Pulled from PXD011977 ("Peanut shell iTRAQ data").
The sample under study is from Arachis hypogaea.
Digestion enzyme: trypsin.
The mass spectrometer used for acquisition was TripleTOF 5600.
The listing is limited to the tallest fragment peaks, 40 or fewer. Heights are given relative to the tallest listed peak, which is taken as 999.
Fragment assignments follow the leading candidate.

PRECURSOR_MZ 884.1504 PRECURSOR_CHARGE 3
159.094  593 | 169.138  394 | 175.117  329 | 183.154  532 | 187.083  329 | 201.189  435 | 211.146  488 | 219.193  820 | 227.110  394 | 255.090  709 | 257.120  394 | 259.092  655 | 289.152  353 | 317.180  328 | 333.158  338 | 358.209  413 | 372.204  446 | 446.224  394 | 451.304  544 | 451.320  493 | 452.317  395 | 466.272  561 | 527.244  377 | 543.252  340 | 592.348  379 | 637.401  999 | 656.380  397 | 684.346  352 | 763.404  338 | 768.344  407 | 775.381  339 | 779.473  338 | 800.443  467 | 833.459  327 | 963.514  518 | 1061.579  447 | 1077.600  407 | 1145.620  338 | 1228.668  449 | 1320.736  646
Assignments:
m/z 175.117: y(1)
m/z 466.272: y(4)
m/z 833.459: b(6)
m/z 1061.579: b(8)
Plausible peptides:
#1 [iTRAQ8plex]-TGEGIAEVC[Carbamidomethyl]LSGFIAFDIPPPR 60%
#2 [iTRAQ8plex]-VNDGGERYQVTRIVEEVLNR 10%
The fragments do not clearly separate these candidates.
Precursor neutral mass: 2649.429 Da